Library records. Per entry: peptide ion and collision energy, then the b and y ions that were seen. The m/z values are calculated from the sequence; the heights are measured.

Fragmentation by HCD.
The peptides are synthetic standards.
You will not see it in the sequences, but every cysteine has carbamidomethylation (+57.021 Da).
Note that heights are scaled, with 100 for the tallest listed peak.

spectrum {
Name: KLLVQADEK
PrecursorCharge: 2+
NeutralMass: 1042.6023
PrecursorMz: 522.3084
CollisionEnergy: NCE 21
147.113   10.00% "y1"
242.186   17.00% "b2"
276.155   100.00% "y2"
355.270   10.00% "b3"
391.182   2.00% "y3"
454.339   10.00% "b4"
458.261   2.00% "y8(2+)"
462.219   6.00% "y4"
582.397   4.00% "b5"
590.278   15.00% "y5"
653.434   2.00% "b6"
689.346   22.00% "y6"
768.461   93.02% "b7"
802.430   56.98% "y7"
897.504   10.00% "b8"
915.515   52.98% "y8"
}

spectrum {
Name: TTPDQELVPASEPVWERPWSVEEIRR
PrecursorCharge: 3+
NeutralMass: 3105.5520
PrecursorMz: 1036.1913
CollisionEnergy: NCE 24
919.987   12.50% "y14(2+)"
1112.069   100.00% "y18(2+)"
1161.603   12.50% "y19(2+)"
}

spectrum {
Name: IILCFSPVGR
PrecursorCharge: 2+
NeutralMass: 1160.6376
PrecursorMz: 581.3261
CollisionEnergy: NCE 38
175.119   7.00% "y1"
227.175   47.00% "b2"
232.140   5.00% "y2"
340.259   4.00% "b3"
411.700   4.00% "y7(2+)"
428.262   25.00% "y4"
468.242   1.00% "y8(2+)"
515.294   36.01% "y5"
662.362   66.02% "y6"
822.393   74.02% "y7"
935.477   100.00% "y8"
1048.561   9.00% "y9"
}

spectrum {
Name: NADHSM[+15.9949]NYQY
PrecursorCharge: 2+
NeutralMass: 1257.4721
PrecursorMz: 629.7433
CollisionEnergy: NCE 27
182.081   47.00% "y1"
186.087   7.00% "b2"
310.140   23.00% "y2"
336.624   2.00% "b6(2+)"
393.645   20.00% "b7(2+)"
438.173   8.00% "b4"
473.203   3.00% "y3"
475.177   58.01% "b8(2+)"
525.205   8.00% "b5"
672.241   26.00% "b6"
786.284   100.00% "b7"
949.347   89.99% "b8"
1073.399   2.00% "y8"
1077.405   31.01% "b9"
}

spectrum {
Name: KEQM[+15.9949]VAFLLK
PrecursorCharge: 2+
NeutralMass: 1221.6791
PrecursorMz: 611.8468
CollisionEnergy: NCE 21
147.113   100.00% "y1"
258.145   13.21% "b2"
260.197   73.59% "y2"
373.281   22.65% "y3"
386.203   7.55% "b3"
419.249   3.78% "y7(2+)"
425.710   13.21% "b7(2+)"
482.252   30.21% "b8(2+)"
483.278   9.44% "y8(2+)"
520.349   20.76% "y4"
533.239   1.89% "b4"
538.794   22.65% "b9(2+)"
547.799   20.76% "y9(2+)"
591.386   16.99% "y5"
632.307   9.44% "b5"
690.455   13.21% "y6"
703.344   18.87% "b6"
837.490   16.99% "y7"
850.413   32.10% "b7"
963.497   81.15% "b8"
965.549   39.63% "y8"
1076.581   86.82% "b9"
1094.591   88.71% "y9"
}

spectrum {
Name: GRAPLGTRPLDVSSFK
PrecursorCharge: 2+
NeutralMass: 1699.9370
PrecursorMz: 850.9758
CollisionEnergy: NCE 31
147.113   17.65% "y1"
214.130   17.65% "b2"
285.167   11.77% "b3"
294.181   11.77% "y2"
468.245   5.88% "y4"
567.314   17.65% "y5"
567.823   100.00% "b11(2+)"
704.389   5.88% "b14(2+)"
708.896   5.88% "y13(2+)"
777.923   17.65% "b15(2+)"
809.474   11.77% "b8"
892.477   17.65% "y8"
1134.638   5.88% "b11"
1416.785   11.77% "y13"
1487.822   11.77% "y14"
}

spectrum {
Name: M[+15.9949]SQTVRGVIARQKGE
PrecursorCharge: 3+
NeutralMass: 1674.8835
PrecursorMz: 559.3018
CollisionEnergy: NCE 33
148.060   14.00% "y1"
205.082   16.00% "y2"
235.075   10.00% "b2"
333.177   4.00% "y3"
344.690   3.00% "y6(2+)"
360.179   2.00% "b6(2+)"
363.133   8.00% "b3"
388.690   4.00% "b7(2+)"
401.233   7.00% "y7(2+)"
438.224   3.00% "b8(2+)"
450.767   2.00% "y8(2+)"
479.277   2.00% "y9(2+)"
557.328   13.00% "y10(2+)"
606.862   22.00% "y11(2+)"
608.335   2.00% "b11(2+)"
617.337   6.00% "y5"
657.386   100.00% "y12(2+)"
688.374   20.00% "y6"
721.415   77.00% "y13(2+)"
736.412   14.00% "b13(2+)"
764.931   85.01% "y14(2+)"
776.372   3.00% "b7"
801.458   20.00% "y7"
875.440   6.00% "b8"
957.548   5.00% "y9"
}

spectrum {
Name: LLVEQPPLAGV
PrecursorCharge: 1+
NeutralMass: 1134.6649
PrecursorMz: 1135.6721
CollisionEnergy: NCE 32
227.175   5.00% "b2"
246.145   1.00% "y3"
326.244   3.00% "b3"
455.286   2.00% "b4"
456.282   6.00% "y5"
553.334   100.00% "y6"
583.345   2.00% "b5"
680.398   2.00% "b6"
890.535   1.00% "b8"
961.572   2.00% "b9"
}

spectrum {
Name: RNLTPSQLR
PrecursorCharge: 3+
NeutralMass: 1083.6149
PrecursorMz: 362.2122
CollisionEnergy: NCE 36
175.119   49.00% "y1"
271.151   100.00% "b2"
288.203   10.00% "y2"
300.677   2.00% "y5(2+)"
384.235   54.98% "b3"
416.262   12.00% "y3"
485.283   13.00% "b4"
503.294   43.99% "y4"
582.336   12.00% "b5"
600.346   68.99% "y5"
}

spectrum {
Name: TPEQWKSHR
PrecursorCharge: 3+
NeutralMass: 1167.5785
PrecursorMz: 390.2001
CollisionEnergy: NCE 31
156.593   5.00% "y2(2+)"
175.119   32.51% "y1"
199.108   28.75% "b2"
200.109   6.25% "y3(2+)"
312.178   18.76% "y2"
399.210   72.53% "y3"
421.225   7.50% "y6(2+)"
485.746   61.26% "y7(2+)"
527.305   38.77% "y4"
534.273   100.00% "y8(2+)"
713.384   32.51% "y5"
841.443   26.25% "y6"
970.485   7.50% "y7"
}

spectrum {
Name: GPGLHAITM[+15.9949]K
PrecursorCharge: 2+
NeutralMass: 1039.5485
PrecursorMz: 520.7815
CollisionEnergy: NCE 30
147.113   49.00% "y1"
155.081   33.01% "b2"
212.103   56.01% "b3"
294.148   26.00% "y2"
325.187   22.00% "b4"
358.692   38.99% "y6(2+)"
395.196   38.99% "y3"
415.234   54.00% "y7(2+)"
443.744   22.00% "y8(2+)"
447.729   3.00% "b9(2+)"
462.246   54.98% "b5"
492.271   49.00% "y9(2+)"
508.280   18.99% "y4"
533.283   29.00% "b6"
579.317   48.00% "y5"
646.367   43.99% "b7"
716.376   100.00% "y6"
747.415   25.00% "b8"
829.460   100.00% "y7"
886.482   34.01% "y8"
894.450   18.01% "b9"
}

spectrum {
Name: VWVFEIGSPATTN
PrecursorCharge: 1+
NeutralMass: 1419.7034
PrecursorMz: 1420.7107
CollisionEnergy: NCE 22
286.155   2.00% "b2"
335.156   2.00% "y3"
385.223   4.00% "b3"
503.246   100.00% "y5"
532.292   2.00% "b4"
590.278   26.00% "y6"
647.299   49.00% "y7"
661.334   13.00% "b5"
760.384   29.00% "y8"
774.419   37.99% "b6"
831.440   9.00% "b7"
889.426   14.00% "y9"
918.472   58.98% "b8"
1015.525   3.00% "b9"
1036.495   16.00% "y10"
1086.562   22.00% "b10"
1135.563   6.00% "y11"
1187.609   21.00% "b11"
1288.657   18.99% "b12"
}